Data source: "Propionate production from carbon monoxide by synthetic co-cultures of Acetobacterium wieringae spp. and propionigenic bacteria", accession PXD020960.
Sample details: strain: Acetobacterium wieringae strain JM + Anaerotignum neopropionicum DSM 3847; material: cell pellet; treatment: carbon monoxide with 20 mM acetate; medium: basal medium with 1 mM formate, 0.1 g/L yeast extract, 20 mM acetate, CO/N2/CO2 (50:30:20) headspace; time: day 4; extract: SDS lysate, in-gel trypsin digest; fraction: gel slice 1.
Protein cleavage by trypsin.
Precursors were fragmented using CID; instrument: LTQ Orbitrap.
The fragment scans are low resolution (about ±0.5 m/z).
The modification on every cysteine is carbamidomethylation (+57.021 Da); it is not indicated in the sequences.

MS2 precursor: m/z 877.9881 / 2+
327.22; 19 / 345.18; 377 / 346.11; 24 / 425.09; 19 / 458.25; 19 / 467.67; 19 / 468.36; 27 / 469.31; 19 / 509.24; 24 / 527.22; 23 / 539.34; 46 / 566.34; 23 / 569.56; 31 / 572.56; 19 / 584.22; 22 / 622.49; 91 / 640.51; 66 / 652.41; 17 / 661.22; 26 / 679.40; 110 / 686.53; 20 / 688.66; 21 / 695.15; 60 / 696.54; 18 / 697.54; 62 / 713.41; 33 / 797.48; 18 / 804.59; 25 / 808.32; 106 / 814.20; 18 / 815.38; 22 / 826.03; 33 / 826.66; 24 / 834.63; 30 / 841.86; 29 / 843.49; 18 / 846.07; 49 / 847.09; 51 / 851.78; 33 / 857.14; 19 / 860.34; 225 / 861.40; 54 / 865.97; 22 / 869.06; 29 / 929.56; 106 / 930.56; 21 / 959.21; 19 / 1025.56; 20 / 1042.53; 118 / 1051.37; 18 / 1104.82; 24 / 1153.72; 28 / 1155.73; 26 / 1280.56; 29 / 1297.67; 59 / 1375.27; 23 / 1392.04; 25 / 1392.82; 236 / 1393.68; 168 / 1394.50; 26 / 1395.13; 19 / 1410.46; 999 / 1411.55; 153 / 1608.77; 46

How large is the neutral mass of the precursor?
Mass (neutral) 1753.962 Da, computed as (m/z − 1.00728) × 2.

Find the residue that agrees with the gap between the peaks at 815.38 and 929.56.
Difference 114.18, in line with asparagine (N) (residue mass 114.04).

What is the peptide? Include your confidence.
#1 GTVGTALILNENNIPTK - near certain

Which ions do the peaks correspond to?
y3 (345.18), b14-H2O (1392.82), y9 (1042.53), b9-H2O (808.32), y8 (929.56), b13 (1297.67), b16 (1608.77), b8 (713.41), parent-H2O²⁺ (869.06), b13-NH3 (1280.56), y7 (815.38), y8 13C (930.56), y3-H2O (327.22), y4 (458.25)